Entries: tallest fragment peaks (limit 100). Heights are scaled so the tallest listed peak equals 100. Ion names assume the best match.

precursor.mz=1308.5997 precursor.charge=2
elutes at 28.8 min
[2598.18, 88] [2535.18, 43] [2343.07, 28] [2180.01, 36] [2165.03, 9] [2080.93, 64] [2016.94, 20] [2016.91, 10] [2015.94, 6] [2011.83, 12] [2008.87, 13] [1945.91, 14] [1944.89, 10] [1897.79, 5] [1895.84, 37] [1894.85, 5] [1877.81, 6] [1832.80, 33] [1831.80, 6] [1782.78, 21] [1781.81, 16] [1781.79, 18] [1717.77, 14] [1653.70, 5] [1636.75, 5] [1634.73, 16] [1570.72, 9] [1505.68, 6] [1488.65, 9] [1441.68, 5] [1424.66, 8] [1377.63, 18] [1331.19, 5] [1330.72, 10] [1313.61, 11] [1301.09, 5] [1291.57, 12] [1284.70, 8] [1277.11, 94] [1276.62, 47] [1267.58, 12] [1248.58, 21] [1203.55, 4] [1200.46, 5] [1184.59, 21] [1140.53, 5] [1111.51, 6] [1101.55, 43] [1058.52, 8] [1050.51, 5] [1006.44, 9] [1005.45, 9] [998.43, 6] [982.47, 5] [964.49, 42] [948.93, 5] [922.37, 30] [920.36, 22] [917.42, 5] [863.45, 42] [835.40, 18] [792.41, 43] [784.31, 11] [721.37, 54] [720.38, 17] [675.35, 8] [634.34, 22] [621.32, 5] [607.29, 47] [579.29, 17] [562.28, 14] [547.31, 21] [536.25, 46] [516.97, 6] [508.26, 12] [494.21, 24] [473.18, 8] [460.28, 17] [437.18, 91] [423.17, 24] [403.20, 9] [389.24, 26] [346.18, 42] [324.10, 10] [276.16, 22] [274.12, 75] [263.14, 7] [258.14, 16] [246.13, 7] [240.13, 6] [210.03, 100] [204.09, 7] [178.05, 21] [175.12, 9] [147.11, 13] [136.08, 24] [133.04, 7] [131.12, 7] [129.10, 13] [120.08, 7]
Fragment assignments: y1 +K 147.11, y2 +E 276.16, y3 +L 389.24, y4 +A 460.28, y5 +S 547.31, y6 +S 634.34, y7 +S 721.37, y8 +A 792.41, y9 +A 863.45, y10 +T 964.49, y11 +H 1101.55, y12 +M[+15.9949] 1248.58, y13 +E 1377.63, y14 +Q 1505.68, y15 +E 1634.73, y16 +F 1781.79, y17(2+) +D 948.93, y18(2+) +L 1005.45, y19 +A 2080.93, y20 +V 2180.01, y21 +Y 2343.07, b2 +LC[+57.0215] 274.12, b3 +Y 437.18, b4 +V 536.25, b5 +A 607.29, b6 +L 720.38, b7 +D 835.40, b8 +F 982.47, b9 +E 1111.51, b16 1895.84, y1-H2O 129.10, y2-H2O 258.14, y12-CH4SO 1184.59, y14-NH3 1488.65, y18-CH4SO 1945.91, y19-CH4SO 2016.94, b16-H2O 1877.81, a2 246.13, a4 508.26, a5 579.29, int(YV) 263.14, int(C[+57.0215]Y) 324.10, int(C[+57.0215]YV) 423.17, int(C[+57.0215]YVA) 494.21, immonium F 120.08, immonium C(cam) 133.04, immonium Y 136.08, y16 13C 1782.78
Interpretation: LC[+57.0215]YVALDFEQEM[+15.9949]HTAASSSALEK
Reliability: 0.99
Could also be: nothing close
Formula: C112H174N28O40S2
Matched intensity: 58%
Backbone bonds with an ion: 21 of 22
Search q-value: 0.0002
Precursor neutral mass: 2615.185 Da
Residues the ladder does not order: L1-C2

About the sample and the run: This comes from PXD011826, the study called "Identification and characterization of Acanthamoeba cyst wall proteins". The sample originates from Acanthamoeba castellanii str. Neff. Sample conditions: strain: Neff; material: purified mature cyst walls. Digested with trypsin.